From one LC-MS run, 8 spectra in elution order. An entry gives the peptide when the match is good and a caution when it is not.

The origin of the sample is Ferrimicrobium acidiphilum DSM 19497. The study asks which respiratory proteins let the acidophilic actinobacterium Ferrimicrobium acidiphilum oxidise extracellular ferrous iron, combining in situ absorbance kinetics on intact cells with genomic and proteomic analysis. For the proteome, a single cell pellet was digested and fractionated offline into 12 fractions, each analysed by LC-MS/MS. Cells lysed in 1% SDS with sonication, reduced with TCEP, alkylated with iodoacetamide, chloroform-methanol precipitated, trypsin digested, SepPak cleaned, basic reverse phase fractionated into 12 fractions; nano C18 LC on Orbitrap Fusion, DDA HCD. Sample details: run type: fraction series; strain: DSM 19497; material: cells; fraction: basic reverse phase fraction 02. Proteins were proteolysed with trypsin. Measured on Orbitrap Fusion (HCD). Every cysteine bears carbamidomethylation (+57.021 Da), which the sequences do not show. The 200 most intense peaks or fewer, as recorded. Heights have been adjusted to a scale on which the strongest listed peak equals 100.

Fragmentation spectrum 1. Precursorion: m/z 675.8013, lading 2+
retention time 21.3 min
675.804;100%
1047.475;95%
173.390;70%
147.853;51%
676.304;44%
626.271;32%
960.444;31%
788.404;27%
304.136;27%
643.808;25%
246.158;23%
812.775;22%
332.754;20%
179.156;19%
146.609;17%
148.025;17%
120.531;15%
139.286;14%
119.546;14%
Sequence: VGM[Oxidation]SGN[Deamidated]EADQVAR [80%]; VGM[Oxidation]SGNEADQ[Deamidated]VAR [5%]
Localization is not certain.
Observed mass: 1349.588 Da
Peak assignments (first sequence):
- 675.804: prec^2
- 1047.475: y10
- 676.304: prec^2 isotope
- 626.271: y12^2
- 960.444: y9
- 304.136: b3
- 643.808: prec-CH4SO^2
- 246.158: y2

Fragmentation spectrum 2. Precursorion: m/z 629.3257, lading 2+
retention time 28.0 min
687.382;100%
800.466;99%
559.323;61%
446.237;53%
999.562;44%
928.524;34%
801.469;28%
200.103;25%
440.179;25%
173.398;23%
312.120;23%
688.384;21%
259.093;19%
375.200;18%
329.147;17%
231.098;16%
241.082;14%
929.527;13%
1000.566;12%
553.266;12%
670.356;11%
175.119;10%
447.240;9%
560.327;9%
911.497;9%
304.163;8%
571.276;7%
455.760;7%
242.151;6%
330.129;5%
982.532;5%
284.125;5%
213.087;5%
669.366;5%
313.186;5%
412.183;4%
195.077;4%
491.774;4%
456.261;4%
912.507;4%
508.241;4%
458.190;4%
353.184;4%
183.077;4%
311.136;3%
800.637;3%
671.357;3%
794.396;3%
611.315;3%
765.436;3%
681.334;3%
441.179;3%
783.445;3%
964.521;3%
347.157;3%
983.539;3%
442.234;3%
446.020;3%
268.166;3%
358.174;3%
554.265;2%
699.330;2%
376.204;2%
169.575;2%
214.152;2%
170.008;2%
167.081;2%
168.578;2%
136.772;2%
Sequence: EQ[Deamidated]AQLQIAAER [98%]
Modifications: deamidation on Q2; Formula: C52H88N16O20; Observed mass: 1256.637 Da
Peak assignments:
- 687.382: y6
- 800.466: y7
- 559.323: y5
- 446.237: y4
- 999.562: y9
- 928.524: y8
- 801.469: y7 isotope
- 200.103: internal AQ
- 440.179: b4-H2O
- 312.120: b3-H2O
- 688.384: y6 isotope
- 259.093: b2
- 375.200: y3
- 329.147: internal Q[Deamidated]AQ
- 231.098: a2
- 241.082: b2-H2O
- 929.527: y8 isotope
- 1000.566: y9 isotope
- 553.266: b5-H2O
- 670.356: y6-NH3
- 175.119: y1
- 447.240: y4 isotope
- 560.327: y5 isotope
- 911.497: y8-NH3
- 304.163: y2
- 571.276: b5
- 455.760: y8-H2O^2
- 242.151: internal QL
- 330.129: b3
- 982.532: y9-NH3
- 669.366: y6-H2O
- 313.186: internal AQL
- 491.774: y9-NH3^2
- 456.261: y8-H2O^2 isotope
- 912.507: y8-NH3 isotope
- 458.190: b4
- 671.357: y6-NH3 isotope
- 441.179: b4-H2O isotope
- 783.445: y7-NH3
- 983.539: y9-NH3 isotope
- 442.234: internal Q[Deamidated]AQL
- 358.174: y3-NH3
- 554.265: b5-H2O isotope
- 699.330: b6
- 376.204: y3 isotope

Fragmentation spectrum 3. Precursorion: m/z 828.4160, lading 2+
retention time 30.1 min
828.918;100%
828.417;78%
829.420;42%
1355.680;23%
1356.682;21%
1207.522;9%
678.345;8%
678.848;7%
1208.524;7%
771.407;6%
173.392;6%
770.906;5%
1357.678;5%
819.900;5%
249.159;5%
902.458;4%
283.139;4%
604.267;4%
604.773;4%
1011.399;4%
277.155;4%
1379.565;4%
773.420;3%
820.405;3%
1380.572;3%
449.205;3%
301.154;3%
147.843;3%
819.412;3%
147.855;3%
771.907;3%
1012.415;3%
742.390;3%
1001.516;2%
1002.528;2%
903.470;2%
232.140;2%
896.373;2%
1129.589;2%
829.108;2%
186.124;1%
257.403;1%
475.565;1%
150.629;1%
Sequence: DGKPQ[Deamidated]QVEGEELLGR [90%]; DGKPQQ[Deamidated]VEGEELLGR [5%]
Localization is not certain.
Modifications: deamidation on Q5; Formula: C69H114N20O27; Observed mass: 1654.817 Da
Peak assignments (first sequence):
- 828.918: prec^2 isotope
- 828.417: prec^2
- 829.420: prec^2 2nd isotope
- 1355.680: y12
- 1356.682: y12 isotope
- 678.345: y12^2
- 678.848: y12^2 isotope
- 771.407: y14^2 isotope
- 770.906: y14^2
- 1357.678: y12 2nd isotope
- 819.900: prec-NH3^2
- 902.458: y8
- 283.139: b3-H2O
- 773.420: y7
- 820.405: prec-NH3^2 isotope
- 301.154: b3
- 819.412: prec-H2O^2
- 771.907: y14^2 2nd isotope
- 742.390: y13^2
- 1001.516: y9
- 1002.528: y9 isotope
- 903.470: y8 isotope
- 232.140: y2
- 1129.589: y10
- 186.124: internal GK

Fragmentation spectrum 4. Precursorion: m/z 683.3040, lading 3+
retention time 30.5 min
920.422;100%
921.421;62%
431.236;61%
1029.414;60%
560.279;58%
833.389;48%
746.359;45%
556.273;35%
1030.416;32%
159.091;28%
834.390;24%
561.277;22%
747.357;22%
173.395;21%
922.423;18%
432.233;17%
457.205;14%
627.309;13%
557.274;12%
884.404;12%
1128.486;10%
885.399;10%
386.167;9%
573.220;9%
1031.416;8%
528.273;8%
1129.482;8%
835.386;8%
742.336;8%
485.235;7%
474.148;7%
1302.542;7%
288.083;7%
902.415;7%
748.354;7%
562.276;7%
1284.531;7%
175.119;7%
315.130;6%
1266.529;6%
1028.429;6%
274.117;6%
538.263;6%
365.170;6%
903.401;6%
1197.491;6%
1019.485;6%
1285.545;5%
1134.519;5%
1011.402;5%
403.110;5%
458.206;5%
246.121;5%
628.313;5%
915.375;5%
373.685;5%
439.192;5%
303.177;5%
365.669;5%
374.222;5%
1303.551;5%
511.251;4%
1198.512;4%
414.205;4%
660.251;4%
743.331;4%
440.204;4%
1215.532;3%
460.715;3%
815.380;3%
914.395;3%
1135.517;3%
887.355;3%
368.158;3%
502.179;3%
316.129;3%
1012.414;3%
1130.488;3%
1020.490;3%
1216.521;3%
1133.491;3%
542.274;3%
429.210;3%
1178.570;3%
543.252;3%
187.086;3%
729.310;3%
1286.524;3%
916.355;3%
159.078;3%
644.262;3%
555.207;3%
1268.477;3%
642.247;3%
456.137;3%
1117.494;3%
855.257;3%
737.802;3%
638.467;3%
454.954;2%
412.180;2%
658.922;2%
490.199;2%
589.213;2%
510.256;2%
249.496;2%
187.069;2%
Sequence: AAGGEAVAN[Deamidated]GDDVSSWEGAQR [99%]
Modifications: deamidation on N9; Formula: C83H126N26O35; Observed mass: 2046.890 Da
Peak assignments:
- 920.422: y8
- 921.421: y8 isotope
- 431.236: y4
- 1029.414: b12
- 560.279: y5
- 833.389: y7
- 746.359: y6
- 556.273: b7
- 1030.416: b12 isotope
- 159.091: imm. W
- 834.390: y7 isotope
- 561.277: y5 isotope
- 747.357: y6 isotope
- 922.423: y8 2nd isotope
- 457.205: b6
- 627.309: b8
- 557.274: b7 isotope
- 1128.486: b13
- 386.167: b5
- 1031.416: b12 2nd isotope
- 1129.482: b13 isotope
- 835.386: y7 2nd isotope
- 742.336: b9
- 1302.542: b15
- 288.083: internal N[Deamidated]GD
- 902.415: y8-H2O
- 748.354: y6 2nd isotope
- 562.276: y5 2nd isotope
- 1284.531: b15-H2O
- 175.119: y1
- 315.130: internal AGGE
- 274.117: internal SW
- 538.263: b7-H2O
- 365.170: y6-NH3^2
- 903.401: y8-NH3
- 1019.485: y9
- 1285.545: b15-H2O isotope
- 1134.519: y10
- 1011.402: b12-H2O
- 403.110: internal N[Deamidated]GDD
- 458.206: b6 isotope
- 628.313: b8 isotope
- 373.685: y6^2
- 439.192: b6-H2O
- 303.177: y2
- 365.669: y6-NH3^2 isotope
- 1303.551: b15 isotope
- 414.205: y4-NH3
- 460.715: y8^2
- 815.380: y7-H2O
- 1135.517: y10 isotope
- 368.158: b5-H2O
- 316.129: internal WE
- 1012.414: b12-H2O isotope
- 1130.488: b13 2nd isotope
- 1020.490: y9 isotope
- 542.274: y5-H2O
- 429.210: a6
- 543.252: y5-NH3
- 159.078: internal GE-CO
- 1117.494: y10-NH3
- 187.069: internal GE

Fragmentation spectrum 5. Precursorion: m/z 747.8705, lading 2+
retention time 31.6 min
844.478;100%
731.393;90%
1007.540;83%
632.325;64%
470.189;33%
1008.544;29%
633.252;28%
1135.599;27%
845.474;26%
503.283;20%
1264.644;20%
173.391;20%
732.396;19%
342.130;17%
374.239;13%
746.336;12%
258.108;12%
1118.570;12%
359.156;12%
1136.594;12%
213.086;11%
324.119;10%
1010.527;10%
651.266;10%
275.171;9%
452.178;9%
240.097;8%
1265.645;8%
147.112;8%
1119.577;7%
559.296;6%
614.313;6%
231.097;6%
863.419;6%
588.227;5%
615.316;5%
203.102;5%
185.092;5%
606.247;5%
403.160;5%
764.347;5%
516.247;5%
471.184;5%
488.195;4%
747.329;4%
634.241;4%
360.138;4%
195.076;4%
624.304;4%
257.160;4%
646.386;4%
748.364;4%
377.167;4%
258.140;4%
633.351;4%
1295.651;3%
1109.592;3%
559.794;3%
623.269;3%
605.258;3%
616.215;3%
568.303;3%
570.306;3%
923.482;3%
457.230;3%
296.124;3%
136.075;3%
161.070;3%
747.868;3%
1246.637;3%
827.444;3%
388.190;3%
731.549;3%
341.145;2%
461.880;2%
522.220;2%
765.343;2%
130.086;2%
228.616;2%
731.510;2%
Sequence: ETQ[Deamidated]QYLVEEVQK [99%]
Modifications: deamidation on Q3; Formula: C65H103N15O25; Observed mass: 1493.726 Da
Peak assignments:
- 844.478: y7
- 731.393: y6
- 1007.540: y8
- 632.325: y5
- 470.189: b4-H2O
- 1008.544: y8 isotope
- 633.252: b5-H2O
- 1135.599: y9
- 845.474: y7 isotope
- 503.283: y4
- 1264.644: y10
- 732.396: y6 isotope
- 342.130: b3-H2O
- 374.239: y3
- 258.108: internal Q[Deamidated]Q
- 1118.570: y9-NH3
- 359.156: internal TQ[Deamidated]Q
- 1136.594: y9 isotope
- 213.086: b2-H2O
- 651.266: b5
- 275.171: y2
- 1265.645: y10 isotope
- 147.112: y1
- 1119.577: y9-NH3 isotope
- 559.296: y9-H2O^2
- 614.313: y5-H2O
- 231.097: b2
- 863.419: b7
- 203.102: a2
- 764.347: b6
- 488.195: b4
- 634.241: b5-NH3
- 360.138: b3
- 624.304: y10-NH3^2
- 257.160: y2-H2O
- 748.364: prec^2 isotope
- 559.794: y9-H2O^2 isotope
- 623.269: a5
- 568.303: y9^2
- 457.230: internal VEEV
- 136.075: imm. Y
- 747.868: prec^2
- 1246.637: y10-H2O
- 827.444: y7-NH3
- 341.145: internal TQ[Deamidated]Q-H2O
- 522.220: internal TQ[Deamidated]QY
- 130.086: y1-NH3

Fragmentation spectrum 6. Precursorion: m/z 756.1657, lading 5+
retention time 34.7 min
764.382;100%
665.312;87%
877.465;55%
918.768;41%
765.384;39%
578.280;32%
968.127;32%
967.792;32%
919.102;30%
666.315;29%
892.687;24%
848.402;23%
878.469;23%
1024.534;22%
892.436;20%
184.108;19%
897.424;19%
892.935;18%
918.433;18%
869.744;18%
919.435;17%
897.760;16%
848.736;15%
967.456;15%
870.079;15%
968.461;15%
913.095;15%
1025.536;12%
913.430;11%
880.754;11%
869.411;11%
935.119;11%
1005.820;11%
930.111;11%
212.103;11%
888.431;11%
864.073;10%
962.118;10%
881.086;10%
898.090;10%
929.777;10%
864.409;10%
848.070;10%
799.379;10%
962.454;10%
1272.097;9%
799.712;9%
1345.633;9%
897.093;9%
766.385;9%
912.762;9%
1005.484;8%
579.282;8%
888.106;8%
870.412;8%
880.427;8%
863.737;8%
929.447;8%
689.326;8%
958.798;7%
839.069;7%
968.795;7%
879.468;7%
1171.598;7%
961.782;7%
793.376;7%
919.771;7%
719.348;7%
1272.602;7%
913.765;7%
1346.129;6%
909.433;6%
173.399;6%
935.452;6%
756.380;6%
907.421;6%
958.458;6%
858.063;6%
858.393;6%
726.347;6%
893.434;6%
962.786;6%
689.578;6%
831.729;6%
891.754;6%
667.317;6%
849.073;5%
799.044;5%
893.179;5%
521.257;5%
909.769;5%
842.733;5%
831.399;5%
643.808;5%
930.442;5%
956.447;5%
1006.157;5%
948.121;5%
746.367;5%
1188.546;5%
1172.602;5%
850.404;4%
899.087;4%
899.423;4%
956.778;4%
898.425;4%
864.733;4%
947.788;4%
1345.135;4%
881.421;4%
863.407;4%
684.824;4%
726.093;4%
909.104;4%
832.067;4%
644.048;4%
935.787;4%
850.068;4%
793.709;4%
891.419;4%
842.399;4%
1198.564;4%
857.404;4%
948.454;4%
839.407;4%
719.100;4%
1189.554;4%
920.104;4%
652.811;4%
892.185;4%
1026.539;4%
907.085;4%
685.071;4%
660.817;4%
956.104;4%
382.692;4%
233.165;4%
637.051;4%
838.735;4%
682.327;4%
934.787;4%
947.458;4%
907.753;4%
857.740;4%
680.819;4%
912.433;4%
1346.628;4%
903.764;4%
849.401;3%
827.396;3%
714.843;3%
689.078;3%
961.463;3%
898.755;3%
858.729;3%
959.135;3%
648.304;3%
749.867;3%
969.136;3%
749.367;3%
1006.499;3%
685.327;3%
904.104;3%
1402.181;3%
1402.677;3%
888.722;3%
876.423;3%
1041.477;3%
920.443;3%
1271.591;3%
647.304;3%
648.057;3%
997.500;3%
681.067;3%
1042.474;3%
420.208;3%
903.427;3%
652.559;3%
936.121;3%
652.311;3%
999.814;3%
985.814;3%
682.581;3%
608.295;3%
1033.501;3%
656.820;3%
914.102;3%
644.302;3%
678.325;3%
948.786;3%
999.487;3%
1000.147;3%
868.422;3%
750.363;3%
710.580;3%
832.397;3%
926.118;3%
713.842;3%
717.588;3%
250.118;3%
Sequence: NPPAGSYHLGTIAM[Oxidation]ANTGKPHSN[Deamidated]GSQFFIVSGTSGEK [30%]; NPPAGSYHLGTIAM[Oxidation]AN[Deamidated]TGKPHSNGSQFFIVSGTSGEK [25%]; NPPAGSYHLGTIAM[Oxidation]ANTGKPHSNGSQ[Deamidated]FFIVSGTSGEK [5%]
Localization is not certain.
Observed mass: 3775.792 Da
Peak assignments (first sequence):
- 764.382: y8
- 665.312: y7
- 877.465: y9
- 918.768: b27^3 isotope
- 765.384: y8 isotope
- 578.280: y6
- 968.127: b28^3 2nd isotope
- 967.792: b28^3 isotope
- 919.102: b27^3 2nd isotope
- 666.315: y7 isotope
- 848.402: b17-NH3^2
- 878.469: y9 isotope
- 1024.534: y10
- 184.108: a2
- 918.433: b27^3
- 869.744: b26^3 isotope
- 919.435: b27^3 3rd isotope
- 967.456: b28^3
- 870.079: b26^3 2nd isotope
- 968.461: b28^3 3rd isotope
- 1025.536: y10 isotope
- 869.411: b26^3
- 212.103: b2
- 766.385: y8 2nd isotope
- 579.282: y6 isotope
- 870.412: b26^3 3rd isotope
- 879.468: y9 2nd isotope
- 1171.598: y11
- 667.317: y7 2nd isotope
- 521.257: y5
- 948.121: y28^3 2nd isotope
- 746.367: y8-H2O
- 1172.602: y11 isotope
- 947.788: y28^3 isotope
- 948.454: y28^3 3rd isotope
- 1026.539: y10 2nd isotope
- 382.692: y8^2
- 947.458: y28^3
- 749.867: b15^2 isotope
- 749.367: b15^2
- 876.423: b18-H2O^2
- 647.304: y7-H2O
- 420.208: y4
- 750.363: b15^2 2nd isotope
- 713.842: b14^2

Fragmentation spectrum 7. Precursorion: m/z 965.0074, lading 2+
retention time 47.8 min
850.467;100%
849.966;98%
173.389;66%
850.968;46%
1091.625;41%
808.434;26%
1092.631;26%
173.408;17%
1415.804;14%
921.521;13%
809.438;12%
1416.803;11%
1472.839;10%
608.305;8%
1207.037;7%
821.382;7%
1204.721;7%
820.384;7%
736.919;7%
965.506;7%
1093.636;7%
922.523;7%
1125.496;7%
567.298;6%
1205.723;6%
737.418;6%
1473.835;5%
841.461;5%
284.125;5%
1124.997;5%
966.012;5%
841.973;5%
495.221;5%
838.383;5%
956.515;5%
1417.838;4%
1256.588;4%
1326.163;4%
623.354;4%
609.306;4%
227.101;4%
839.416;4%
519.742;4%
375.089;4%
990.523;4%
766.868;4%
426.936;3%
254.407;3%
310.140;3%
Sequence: ETPEGPNIGLIGALASYAR [90%]
Modifications: none; Formula: C85H137N23O28; Observed mass: 1928.000 Da
Peak assignments:
- 850.467: y17^2 isotope
- 849.966: y17^2
- 850.968: y17^2 2nd isotope
- 1091.625: y11
- 808.434: y8
- 1092.631: y11 isotope
- 1415.804: y14
- 921.521: y9
- 809.438: y8 isotope
- 1416.803: y14 isotope
- 1472.839: y15
- 608.305: internal PEGPNI
- 821.382: b8-NH3
- 1204.721: y12
- 820.384: b8-H2O
- 736.919: y15^2
- 1093.636: y11 2nd isotope
- 922.523: y9 isotope
- 567.298: y5
- 1205.723: y12 isotope
- 737.418: y15^2 isotope
- 1473.835: y15 isotope
- 841.461: y17-NH3^2
- 284.125: internal PEG
- 495.221: internal PEGPN
- 609.306: internal PEGPNI isotope
- 310.140: b3-H2O

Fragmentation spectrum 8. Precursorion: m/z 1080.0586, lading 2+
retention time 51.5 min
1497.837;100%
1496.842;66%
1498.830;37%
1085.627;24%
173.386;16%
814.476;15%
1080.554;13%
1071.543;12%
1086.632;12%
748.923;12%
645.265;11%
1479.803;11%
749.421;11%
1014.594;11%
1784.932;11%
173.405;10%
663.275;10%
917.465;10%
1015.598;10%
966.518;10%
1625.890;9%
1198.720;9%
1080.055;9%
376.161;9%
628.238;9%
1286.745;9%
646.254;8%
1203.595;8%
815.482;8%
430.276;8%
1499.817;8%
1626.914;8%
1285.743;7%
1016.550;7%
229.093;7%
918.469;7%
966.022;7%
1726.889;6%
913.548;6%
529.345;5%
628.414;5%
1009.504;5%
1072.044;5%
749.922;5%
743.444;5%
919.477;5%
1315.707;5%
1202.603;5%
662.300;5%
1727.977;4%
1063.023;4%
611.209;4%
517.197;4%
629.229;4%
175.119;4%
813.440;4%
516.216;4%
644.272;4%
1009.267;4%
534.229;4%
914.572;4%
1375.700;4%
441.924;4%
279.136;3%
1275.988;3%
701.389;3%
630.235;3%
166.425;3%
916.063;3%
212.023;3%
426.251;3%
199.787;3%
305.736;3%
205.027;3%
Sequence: NNFGTQ[Deamidated]PNSLATVADVVAALR [98%]
Modifications: deamidation on Q6; Formula: C93H151N27O32; Observed mass: 2158.103 Da
Peak assignments:
- 1497.837: y15 isotope
- 1496.842: y15
- 1498.830: y15 2nd isotope
- 1085.627: y11
- 814.476: y8
- 1080.554: prec^2 isotope
- 1071.543: prec-NH3^2
- 1086.632: y11 isotope
- 748.923: y15^2
- 645.265: b6-H2O
- 1479.803: y15-NH3
- 749.421: y15^2 isotope
- 1014.594: y10
- 663.275: b6
- 1015.598: y10 isotope
- 966.518: y19^2 isotope
- 1625.890: y16
- 1198.720: y12
- 1080.055: prec^2
- 376.161: b3
- 1286.745: y13 isotope
- 646.254: b6-NH3
- 815.482: y8 isotope
- 430.276: y4
- 1285.743: y13
- 229.093: b2
- 966.022: y19^2
- 913.548: y9
- 529.345: y5
- 628.414: y6
- 1072.044: prec-NH3^2 isotope
- 749.922: y15^2 2nd isotope
- 743.444: y7
- 517.197: b5-NH3
- 175.119: y1
- 813.440: y16^2
- 516.216: b5-H2O
- 534.229: b5